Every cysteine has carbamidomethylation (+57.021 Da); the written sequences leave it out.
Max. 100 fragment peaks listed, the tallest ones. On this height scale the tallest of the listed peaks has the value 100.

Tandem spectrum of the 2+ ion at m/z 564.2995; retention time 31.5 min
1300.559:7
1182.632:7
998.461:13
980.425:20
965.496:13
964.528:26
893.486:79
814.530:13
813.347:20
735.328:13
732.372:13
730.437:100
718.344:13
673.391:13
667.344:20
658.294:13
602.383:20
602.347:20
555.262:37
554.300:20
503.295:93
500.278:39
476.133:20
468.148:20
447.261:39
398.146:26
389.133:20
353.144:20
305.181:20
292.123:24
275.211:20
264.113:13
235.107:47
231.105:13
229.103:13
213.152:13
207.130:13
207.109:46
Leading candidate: YAYGAVPMKK
ID confidence: very high
Modified residues: none
Mass error: -0.0 ppm
Intensity explained: 42%
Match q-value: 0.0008
Precursor neutral mass: 1126.584 Da
Order not fixed by the main ion series: G4-V6, P7-M8
Assigned peaks: 207.109 a2, 235.107 b2, 275.211 y2, 503.295 y4, 730.437 y7, 893.486 y8, 964.528 y9

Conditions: The specimen is from Oncorhynchus mykiss. The sample: material: posterior intestinal mucosa; treatment: Yersinia ruckeri biotype 2 (A7959-11) bath exposure; time: 3 days post exposure; extract: FASP tryptic digest. Peptides were produced with trypsin as the protease. The peptides were measured on TripleTOF 5600.